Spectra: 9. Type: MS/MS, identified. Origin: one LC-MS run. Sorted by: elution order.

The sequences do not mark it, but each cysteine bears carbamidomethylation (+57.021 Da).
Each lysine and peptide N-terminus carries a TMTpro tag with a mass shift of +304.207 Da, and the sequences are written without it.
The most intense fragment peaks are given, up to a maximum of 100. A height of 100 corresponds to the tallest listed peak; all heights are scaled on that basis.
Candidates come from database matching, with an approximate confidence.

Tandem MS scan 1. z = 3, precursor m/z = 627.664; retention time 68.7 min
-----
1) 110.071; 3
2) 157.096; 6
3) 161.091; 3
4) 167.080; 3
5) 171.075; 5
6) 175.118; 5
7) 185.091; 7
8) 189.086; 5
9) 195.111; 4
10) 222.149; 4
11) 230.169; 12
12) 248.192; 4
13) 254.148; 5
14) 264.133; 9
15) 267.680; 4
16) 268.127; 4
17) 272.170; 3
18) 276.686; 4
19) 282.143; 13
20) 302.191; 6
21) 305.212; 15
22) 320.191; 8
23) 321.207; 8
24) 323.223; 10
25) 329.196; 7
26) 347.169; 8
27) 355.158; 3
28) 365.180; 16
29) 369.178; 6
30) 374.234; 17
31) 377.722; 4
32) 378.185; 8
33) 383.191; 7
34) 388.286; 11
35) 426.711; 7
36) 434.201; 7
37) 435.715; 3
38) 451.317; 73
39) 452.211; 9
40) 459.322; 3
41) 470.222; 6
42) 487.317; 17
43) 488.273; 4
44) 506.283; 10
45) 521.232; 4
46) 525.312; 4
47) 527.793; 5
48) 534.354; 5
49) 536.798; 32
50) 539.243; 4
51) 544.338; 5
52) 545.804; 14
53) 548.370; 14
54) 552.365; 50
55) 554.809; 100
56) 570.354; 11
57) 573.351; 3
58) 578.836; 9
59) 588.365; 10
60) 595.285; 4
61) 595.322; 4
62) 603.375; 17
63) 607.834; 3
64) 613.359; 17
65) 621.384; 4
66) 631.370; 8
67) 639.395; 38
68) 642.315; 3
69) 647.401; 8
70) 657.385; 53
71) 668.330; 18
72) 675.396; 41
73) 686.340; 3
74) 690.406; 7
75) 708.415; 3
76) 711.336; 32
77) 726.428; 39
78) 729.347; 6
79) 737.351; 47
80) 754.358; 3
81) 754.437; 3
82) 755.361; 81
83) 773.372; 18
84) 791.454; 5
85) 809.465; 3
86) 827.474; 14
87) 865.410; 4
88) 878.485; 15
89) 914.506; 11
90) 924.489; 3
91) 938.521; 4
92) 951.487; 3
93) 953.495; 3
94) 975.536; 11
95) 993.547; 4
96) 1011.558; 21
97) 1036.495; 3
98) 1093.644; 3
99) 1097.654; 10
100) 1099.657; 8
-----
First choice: S[Phospho]ITSPPSTSSTK (confidence 98%)
Molecular formula: C65[13C]14H136N15[15N]4O30P
Calculated mass: 1879.9789 Da
Intensity explained: 55%
Marked peaks:
ion	m/z
y8++	554.809
b4-H2O+	755.361
y1+	451.317
y2+	552.365
b4-H3PO4+	675.396
y4+	726.428
y3+	639.395
y7+	1011.558
b4+	773.372
b3-H2O+	668.330
b2-H3PO4+	487.317
tag ion	305.212
y5+	827.474
y8-H2O++	545.804
SPP internal	282.143
y6+	914.506
y7++	506.283
b3-H3PO4+	588.365
SPP-H2O internal	264.133
SP internal	185.091
TSPP internal	383.191
SP-CO internal	157.096
PPSTS internal	470.222
TS internal	189.086
TS-H2O internal	171.075
y2-H2O+	534.354
PP internal	195.111
y3-H2O+	621.384
y7-H2O+	993.547
y2-H2O++	267.680
y2++	276.686
SP-H2O internal	167.080
y4-H2O+	708.415
TS-CO internal	161.091
y5-H2O+	809.465
b7-H2O+	1036.495
b3+	686.340

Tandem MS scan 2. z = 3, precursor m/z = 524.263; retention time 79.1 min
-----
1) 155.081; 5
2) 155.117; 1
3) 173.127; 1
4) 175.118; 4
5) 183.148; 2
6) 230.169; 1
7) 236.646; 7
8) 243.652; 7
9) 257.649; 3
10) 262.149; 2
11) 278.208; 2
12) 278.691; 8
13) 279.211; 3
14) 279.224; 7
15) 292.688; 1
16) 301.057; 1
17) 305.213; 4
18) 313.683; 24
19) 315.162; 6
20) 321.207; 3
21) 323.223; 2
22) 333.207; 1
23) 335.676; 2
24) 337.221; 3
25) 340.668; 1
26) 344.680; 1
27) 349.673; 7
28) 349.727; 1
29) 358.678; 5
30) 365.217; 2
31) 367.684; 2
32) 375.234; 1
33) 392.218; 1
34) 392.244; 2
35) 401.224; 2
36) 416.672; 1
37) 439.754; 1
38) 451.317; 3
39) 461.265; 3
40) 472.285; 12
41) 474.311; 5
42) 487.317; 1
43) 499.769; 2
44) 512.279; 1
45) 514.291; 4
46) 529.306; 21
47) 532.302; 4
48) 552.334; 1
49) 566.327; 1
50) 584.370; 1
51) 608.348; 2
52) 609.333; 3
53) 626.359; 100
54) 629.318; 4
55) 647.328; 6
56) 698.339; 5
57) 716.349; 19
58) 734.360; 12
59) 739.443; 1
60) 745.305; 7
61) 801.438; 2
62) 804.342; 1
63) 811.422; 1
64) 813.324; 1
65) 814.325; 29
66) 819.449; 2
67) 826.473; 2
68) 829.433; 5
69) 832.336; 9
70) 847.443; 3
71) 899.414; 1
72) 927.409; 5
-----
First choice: SS[Phospho]ADSLPGPISR (confidence 95%)
Molecular formula: C57[13C]7H109N16[15N]2O25P
Calculated mass: 1569.7724 Da
Intensity explained: 66%
Marked peaks:
ion	m/z
y6+	626.359
b5-H2O+	814.325
y6++	313.683
y5+	529.306
b5-H3PO4+	734.360
y4+	472.285
b5+	832.336
b4+	745.305
y4++	236.646
b4-H3PO4+	647.328
PG internal	155.081
b6-H2O+	927.409
b3-H3PO4+	532.302
y1+	175.118
tag ion	305.213
y6-NH3+	609.333
b2-H3PO4+	461.265
b6-H3PO4+	847.443
b1+	392.244
LPGP internal	365.217
y2+	262.149
y6-H2O+	608.348
y8+	826.473
y3+	375.234
a5+	804.342
y7+	739.443
y5-NH3+	512.279

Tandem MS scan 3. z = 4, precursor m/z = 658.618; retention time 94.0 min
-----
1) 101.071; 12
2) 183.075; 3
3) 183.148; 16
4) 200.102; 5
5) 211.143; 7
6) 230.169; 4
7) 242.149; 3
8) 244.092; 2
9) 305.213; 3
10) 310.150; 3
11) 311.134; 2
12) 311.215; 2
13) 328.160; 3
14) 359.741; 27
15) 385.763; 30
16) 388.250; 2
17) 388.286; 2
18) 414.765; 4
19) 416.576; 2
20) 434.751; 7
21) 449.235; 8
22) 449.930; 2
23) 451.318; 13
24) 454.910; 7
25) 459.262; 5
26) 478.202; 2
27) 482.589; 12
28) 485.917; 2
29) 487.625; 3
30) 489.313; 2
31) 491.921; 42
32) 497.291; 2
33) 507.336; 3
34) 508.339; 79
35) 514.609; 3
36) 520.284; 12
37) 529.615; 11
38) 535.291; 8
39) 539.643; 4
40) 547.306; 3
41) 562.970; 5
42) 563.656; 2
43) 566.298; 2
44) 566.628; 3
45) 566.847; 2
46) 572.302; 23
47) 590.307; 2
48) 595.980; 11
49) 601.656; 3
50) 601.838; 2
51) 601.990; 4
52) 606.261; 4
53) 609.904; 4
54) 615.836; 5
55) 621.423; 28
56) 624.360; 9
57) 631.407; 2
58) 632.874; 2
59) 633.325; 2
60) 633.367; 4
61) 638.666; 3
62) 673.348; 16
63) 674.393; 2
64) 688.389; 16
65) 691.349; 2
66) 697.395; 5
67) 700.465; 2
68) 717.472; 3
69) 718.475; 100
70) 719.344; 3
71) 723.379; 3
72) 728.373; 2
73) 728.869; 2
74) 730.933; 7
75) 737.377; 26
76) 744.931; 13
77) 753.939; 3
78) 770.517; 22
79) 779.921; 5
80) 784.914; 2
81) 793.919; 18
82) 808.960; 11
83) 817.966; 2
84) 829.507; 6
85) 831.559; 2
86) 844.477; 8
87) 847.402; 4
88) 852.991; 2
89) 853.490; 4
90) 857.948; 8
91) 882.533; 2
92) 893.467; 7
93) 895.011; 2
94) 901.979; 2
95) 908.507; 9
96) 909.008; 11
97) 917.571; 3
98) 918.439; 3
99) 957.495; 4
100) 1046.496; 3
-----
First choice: LRLT[Phospho]PQHDQIQAQPLGK (confidence 98%)
Molecular formula: C101[13C]14H194N29[15N]4O34P
Calculated mass: 2630.4555 Da
Intensity explained: 79%
Marked peaks:
ion	m/z
y4+	718.475
y2+	508.339
b9+++	491.921
b4-H3PO4++	385.763
y3+	621.423
y4++	359.741
b9++	737.377
b11+++	572.302
b4-H3PO4+	770.517
b10++	793.919
b9-H3PO4++	688.389
PL-CO internal	183.148
b8++	673.348
y1+	451.318
b10-H3PO4++	744.931
immonium Q	101.071
b10+++	529.615
b11-H3PO4++	808.960
b13-H3PO4++ iso1	909.008
b12+++	595.980
b8-H3PO4++	624.360
b13-H3PO4++	908.507
b12-H3PO4++	844.477
b8+++	449.235
b11++	857.948
PL internal	211.143
b12++	893.467
b4++	434.751
y5-NH3+	829.507
QA internal	200.102
b7++	615.836
b13++	957.495
PQHDQ internal	606.261
PQHDQI internal	719.344
QAQ internal	328.160
tag ion	305.213
b6++	547.306
y6+	917.571
QI internal	242.149
b13+++	638.666
y4-H2O+	700.465
PQHD internal	478.202
b7-H3PO4++	566.847
b10-H2O++	784.914
DQ internal	244.092
y3++	311.215
b9-NH3++	728.869
b9-H2O++	728.373

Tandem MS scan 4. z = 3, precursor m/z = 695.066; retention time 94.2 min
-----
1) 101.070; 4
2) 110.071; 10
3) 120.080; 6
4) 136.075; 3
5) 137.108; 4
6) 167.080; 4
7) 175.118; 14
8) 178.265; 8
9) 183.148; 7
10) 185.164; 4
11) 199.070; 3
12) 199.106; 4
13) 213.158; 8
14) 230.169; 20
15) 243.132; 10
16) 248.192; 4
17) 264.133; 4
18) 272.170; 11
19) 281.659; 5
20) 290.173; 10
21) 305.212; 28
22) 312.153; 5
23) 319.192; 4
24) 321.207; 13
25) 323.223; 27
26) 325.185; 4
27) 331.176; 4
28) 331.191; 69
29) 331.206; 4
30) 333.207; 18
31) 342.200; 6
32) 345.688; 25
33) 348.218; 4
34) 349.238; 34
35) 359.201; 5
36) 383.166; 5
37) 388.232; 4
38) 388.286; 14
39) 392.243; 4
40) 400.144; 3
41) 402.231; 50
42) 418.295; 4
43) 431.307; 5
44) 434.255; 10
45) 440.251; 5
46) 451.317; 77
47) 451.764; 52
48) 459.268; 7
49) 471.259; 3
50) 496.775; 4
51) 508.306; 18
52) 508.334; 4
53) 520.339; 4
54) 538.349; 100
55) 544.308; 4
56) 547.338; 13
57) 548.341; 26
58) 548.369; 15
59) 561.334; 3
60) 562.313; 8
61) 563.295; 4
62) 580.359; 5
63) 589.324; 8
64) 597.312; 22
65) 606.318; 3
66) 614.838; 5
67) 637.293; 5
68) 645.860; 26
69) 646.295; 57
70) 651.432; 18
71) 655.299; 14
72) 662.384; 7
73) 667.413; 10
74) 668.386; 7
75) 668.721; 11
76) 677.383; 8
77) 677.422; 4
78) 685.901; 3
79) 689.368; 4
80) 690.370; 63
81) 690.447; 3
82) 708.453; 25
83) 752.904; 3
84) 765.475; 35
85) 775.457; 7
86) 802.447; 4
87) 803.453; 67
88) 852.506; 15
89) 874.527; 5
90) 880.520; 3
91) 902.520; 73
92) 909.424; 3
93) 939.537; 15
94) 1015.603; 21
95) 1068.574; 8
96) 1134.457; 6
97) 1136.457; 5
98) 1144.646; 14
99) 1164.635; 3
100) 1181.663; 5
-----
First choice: EQQIVIQ[Deamidated]SSGGLSK (confidence 99%)
Molecular formula: C78[13C]14H157N19[15N]4O30
Calculated mass: 2082.1818 Da
Intensity explained: 44%
Marked peaks:
ion	m/z
y2+	538.349
y1+	451.317
b5+	902.520
b4+	803.453
b3+	690.370
y5+	765.475
tag ion	305.212
y4+	708.453
b6+	1015.603
y3+	651.432
y7+	939.537
y6+	852.506
b7+	1144.646
b1+	434.255
IQ[Deamidated] internal	243.132
b2+	562.313
IV internal	213.158
y8+	1068.574
a4+	775.457
VIQ[Deamidated] internal	342.200
y9+	1181.663
a5+	874.527
immonium Q	101.070
y2-H2O+	520.339
IV-CO internal	185.164
y4-H2O+	690.447
y9-NH3+	1164.635

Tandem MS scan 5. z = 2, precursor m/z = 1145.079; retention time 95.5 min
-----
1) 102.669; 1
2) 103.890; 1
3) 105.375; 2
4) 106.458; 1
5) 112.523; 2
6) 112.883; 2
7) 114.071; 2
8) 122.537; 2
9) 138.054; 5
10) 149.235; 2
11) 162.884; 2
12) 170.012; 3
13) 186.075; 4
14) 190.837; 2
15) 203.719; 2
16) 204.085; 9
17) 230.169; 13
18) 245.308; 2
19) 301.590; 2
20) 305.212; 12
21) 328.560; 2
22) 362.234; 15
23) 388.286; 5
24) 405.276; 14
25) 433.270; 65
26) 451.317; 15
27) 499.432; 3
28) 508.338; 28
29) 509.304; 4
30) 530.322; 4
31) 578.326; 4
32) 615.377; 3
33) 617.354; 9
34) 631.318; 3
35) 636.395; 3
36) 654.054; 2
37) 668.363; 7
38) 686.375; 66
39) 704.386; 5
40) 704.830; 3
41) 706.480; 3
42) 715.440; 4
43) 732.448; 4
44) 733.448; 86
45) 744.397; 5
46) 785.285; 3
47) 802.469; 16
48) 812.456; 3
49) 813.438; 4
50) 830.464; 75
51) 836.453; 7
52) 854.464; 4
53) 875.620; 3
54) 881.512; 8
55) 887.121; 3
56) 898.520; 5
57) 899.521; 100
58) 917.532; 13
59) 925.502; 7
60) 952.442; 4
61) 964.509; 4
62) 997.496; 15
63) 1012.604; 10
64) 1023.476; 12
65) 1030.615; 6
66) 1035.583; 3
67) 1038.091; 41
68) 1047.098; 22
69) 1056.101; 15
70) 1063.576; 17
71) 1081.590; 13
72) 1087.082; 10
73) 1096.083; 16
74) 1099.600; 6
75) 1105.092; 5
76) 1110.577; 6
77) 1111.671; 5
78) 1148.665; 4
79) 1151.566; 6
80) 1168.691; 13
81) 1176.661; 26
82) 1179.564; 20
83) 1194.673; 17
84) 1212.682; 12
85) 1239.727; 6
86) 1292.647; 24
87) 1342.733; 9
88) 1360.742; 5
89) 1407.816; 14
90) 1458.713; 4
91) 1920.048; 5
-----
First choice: GAPSS[Phospho]PAAGVLPS[Phospho]PQGK (confidence 90%)
Molecular formula: C82[13C]14H161N21[15N]4O34P2
Calculated mass: 2288.1464 Da
Intensity explained: 61%
Marked peaks:
ion	m/z
y6-H3PO4+	899.521
y4+	733.448
b5-H3PO4+	686.375
b2+	433.270
y2+	508.338
b11+	1292.647
b10+	1179.564
b11-H3PO4+	1194.673
parent-H3PO4++	1096.083
y5-H3PO4+	802.469
b1+	362.234
y1+	451.317
y6+	997.496
y12-H3PO4+	1407.816
a2+	405.276
b10-H3PO4+	1081.590
y9-H3PO4+	1168.691
tag ion	305.212
b8+	1023.476
y7-H3PO4+	1012.604
b4+	617.354
b8-H3PO4+	925.502
y10-H3PO4+	1239.727
y7+	1110.577
a10+	1151.566
y12-H2O++	744.397
y8-H3PO4+	1111.671
b7+	952.442
PAAGVL internal	509.304
b7-H3PO4+	854.464
y4-H2O+	715.440
b3+	530.322
b13-H3PO4+	1458.713
y3+	636.395

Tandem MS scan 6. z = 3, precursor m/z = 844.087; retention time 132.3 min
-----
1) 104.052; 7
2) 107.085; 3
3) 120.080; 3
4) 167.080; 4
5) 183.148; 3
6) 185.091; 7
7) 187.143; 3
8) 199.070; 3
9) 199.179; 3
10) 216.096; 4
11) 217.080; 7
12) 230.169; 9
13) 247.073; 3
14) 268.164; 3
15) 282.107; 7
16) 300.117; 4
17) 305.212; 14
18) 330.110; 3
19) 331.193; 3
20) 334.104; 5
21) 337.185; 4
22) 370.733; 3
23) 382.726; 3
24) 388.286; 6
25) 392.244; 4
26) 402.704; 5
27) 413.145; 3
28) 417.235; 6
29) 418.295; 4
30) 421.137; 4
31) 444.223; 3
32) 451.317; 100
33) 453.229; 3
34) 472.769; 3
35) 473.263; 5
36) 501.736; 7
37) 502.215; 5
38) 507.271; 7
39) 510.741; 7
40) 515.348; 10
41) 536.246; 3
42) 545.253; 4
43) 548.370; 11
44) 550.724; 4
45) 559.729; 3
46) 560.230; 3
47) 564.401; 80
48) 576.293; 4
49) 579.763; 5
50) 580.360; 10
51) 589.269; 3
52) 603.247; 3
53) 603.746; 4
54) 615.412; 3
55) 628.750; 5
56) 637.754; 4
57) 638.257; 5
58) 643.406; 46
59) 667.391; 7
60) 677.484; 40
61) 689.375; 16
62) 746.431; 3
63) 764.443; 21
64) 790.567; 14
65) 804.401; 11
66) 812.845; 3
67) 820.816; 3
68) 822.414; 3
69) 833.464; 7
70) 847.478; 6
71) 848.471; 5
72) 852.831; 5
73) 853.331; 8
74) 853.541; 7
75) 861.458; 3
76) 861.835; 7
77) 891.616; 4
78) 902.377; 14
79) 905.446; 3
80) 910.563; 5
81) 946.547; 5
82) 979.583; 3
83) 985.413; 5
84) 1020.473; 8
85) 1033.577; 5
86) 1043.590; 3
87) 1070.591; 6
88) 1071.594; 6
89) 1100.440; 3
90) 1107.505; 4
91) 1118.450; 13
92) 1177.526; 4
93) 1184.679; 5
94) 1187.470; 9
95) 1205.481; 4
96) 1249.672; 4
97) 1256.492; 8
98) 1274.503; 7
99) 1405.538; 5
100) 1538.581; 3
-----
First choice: SDS[Phospho]LDTDSSMDTTLILK (confidence 98%)
Molecular formula: C91[13C]14H179N20[15N]4O42PS
Calculated mass: 2529.2418 Da
Intensity explained: 51%
Marked peaks:
ion	m/z
y1+	451.317
y2+	564.401
y3+	677.484
b4-H3PO4+	689.375
tag ion	305.212
b5+	902.377
y4+	790.567
b7+	1118.450
b5-H3PO4+	804.401
b8-H2O+	1187.470
b7-H3PO4+	1020.473
b2+	507.271
DT internal	217.080
immonium M	104.052
b9-H2O+	1274.503
SMD internal	334.104
b6-H2O+	985.413
b10-H2O+	1405.538
y5+	891.616
b3-H3PO4+	576.293
b8-H3PO4+	1107.505
b8+	1205.481
b1+	392.244
DSSM internal	421.137
b6-H3PO4+	905.446
MD internal	247.073
DT-H2O internal	199.070
b7-H2O+	1100.440
b11+	1538.581

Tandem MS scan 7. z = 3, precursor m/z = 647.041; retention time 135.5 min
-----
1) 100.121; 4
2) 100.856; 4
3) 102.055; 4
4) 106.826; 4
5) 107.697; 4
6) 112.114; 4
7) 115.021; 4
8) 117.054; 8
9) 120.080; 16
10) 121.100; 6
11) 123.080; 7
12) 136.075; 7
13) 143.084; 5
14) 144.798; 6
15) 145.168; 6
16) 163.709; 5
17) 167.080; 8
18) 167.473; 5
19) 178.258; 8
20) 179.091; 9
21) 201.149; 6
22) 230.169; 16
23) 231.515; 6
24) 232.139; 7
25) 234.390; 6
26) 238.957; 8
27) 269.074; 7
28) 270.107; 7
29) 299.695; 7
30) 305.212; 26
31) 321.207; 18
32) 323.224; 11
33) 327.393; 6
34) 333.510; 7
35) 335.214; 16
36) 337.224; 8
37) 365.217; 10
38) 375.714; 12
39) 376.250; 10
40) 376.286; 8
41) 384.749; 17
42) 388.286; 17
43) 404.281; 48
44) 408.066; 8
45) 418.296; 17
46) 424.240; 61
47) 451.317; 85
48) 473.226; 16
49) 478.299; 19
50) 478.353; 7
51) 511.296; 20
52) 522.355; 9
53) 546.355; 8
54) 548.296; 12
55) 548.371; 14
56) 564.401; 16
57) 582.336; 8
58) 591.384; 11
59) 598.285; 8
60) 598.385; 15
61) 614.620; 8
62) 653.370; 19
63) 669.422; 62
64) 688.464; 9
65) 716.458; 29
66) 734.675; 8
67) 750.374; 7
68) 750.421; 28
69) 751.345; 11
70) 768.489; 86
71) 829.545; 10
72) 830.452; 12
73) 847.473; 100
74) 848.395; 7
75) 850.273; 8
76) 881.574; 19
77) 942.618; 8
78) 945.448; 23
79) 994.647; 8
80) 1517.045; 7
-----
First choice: VPPAVIIPPAAPLS[Phospho]GR (confidence 95%)
Molecular formula: C81[13C]7H149N20[15N]2O24P
Calculated mass: 1938.1028 Da
Intensity explained: 52%
Marked peaks:
ion	m/z
y9-H3PO4+	847.473
b5+	768.489
b4+	669.422
y9-H3PO4++	424.240
b1+	404.281
y8-H3PO4+	750.421
tag ion	305.212
y9+	945.448
y5-H3PO4+	511.296
PPAVI internal	478.299
y7-H3PO4+	653.370
b6+	881.574
y9++	473.226
b3+	598.385
y8-H3PO4++	375.714
PPAVII internal	591.384
y7+	751.345
PPAV internal	365.217
b7+	994.647
y6-H3PO4+	582.336
a1+	376.286
y8+	848.395
y2+	232.139

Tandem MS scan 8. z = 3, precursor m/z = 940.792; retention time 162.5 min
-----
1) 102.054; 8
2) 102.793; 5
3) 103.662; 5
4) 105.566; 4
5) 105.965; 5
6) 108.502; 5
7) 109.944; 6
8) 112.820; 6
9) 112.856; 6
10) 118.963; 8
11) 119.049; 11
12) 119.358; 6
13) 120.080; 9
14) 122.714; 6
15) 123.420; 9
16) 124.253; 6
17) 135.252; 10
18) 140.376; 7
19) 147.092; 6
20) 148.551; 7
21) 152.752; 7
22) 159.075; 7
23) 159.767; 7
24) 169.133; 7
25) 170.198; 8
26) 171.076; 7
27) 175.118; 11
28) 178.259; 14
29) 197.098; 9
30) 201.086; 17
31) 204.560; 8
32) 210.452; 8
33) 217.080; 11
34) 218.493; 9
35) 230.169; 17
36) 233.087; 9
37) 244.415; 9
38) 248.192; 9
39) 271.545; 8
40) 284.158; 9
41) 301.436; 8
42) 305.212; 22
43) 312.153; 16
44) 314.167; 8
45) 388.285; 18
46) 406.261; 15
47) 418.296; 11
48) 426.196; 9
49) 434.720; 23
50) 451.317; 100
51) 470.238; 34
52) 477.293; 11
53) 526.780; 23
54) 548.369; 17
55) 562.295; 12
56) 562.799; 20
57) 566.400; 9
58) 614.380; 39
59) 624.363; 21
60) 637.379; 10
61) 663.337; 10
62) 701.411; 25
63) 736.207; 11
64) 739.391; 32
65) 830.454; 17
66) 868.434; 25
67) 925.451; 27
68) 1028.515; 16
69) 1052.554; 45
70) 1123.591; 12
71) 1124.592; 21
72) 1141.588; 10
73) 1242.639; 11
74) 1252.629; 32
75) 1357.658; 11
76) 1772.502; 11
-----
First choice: TAFDEAIAELDTLS[Phospho]EESYK (confidence 98%)
Molecular formula: C109[13C]14H193N22[15N]4O46P
Calculated mass: 2819.3651 Da
Intensity explained: 45%
Marked peaks:
ion	m/z
y1+	451.317
b7+	1052.554
y2+	614.380
b4+	739.391
b9+	1252.629
b5+	868.434
y3+	701.411
tag ion	305.212
b3+	624.363
EA internal	201.086
y4+	830.454
y6-H3PO4+	1028.515
b1+	406.261
b8+	1123.591
DT internal	217.080
y8-H3PO4+	1242.639
b2+	477.293
immonium F	120.080
immonium E	102.054
EAI internal	314.167

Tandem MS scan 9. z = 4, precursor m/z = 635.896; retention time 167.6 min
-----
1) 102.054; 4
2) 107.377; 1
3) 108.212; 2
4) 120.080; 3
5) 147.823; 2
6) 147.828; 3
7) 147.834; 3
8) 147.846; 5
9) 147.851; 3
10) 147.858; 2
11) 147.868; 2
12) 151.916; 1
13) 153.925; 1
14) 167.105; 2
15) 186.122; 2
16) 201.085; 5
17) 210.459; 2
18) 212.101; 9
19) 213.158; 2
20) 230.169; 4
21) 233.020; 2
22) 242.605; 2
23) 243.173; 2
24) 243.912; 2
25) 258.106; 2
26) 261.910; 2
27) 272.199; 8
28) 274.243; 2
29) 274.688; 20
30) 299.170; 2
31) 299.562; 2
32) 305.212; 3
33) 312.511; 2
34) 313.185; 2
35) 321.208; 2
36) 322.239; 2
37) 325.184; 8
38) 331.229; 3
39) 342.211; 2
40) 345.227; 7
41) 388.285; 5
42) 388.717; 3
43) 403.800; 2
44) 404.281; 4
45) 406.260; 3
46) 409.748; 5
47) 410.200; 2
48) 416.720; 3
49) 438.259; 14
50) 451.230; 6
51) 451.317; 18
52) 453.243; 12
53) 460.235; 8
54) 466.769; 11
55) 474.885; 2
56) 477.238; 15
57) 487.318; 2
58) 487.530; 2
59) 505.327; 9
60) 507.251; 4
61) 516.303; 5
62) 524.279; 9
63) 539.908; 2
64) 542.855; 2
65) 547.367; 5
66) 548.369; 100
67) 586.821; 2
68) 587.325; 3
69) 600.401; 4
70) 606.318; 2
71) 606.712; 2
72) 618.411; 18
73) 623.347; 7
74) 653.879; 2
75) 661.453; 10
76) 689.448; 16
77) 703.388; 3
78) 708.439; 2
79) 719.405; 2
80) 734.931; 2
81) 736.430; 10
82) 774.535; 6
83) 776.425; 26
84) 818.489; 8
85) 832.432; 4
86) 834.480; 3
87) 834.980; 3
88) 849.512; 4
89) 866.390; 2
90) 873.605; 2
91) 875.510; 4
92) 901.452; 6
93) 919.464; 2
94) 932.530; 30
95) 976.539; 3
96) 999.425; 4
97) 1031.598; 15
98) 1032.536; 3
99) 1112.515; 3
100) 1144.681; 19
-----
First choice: VTIAQ[Deamidated]GGVLPNIQAVLLPK (confidence 99%)
Molecular formula: C105[13C]14H204N24[15N]4O31
Calculated mass: 2539.5598 Da
Intensity explained: 57%
Marked peaks:
ion	m/z
y2+	548.369
b7+	932.530
y2++	274.688
b9+	1144.681
y1+	451.317
b3+	618.411
b4+	689.448
b8+	1031.598
PNIQ internal	453.243
y3+	661.453
PN internal	212.101
b2+	505.327
PNIQA internal	524.279
b5+	818.489
LPN internal	325.184
PNIQAV internal	623.347
y4+	774.535
AQ[Deamidated] internal	201.085
b6+	875.510
b1+	404.281
b3-H2O+	600.401
y3++	331.229
tag ion	305.212
VL internal	213.158
y5+	873.605
AQ[Deamidated]G internal	258.106
IQA internal	313.185
QAV internal	299.170
b2-H2O+	487.318

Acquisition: Conditions of this sample: fraction: 6. Proteolysis was carried out with trypsin. The data were collected using HCD fragmentation.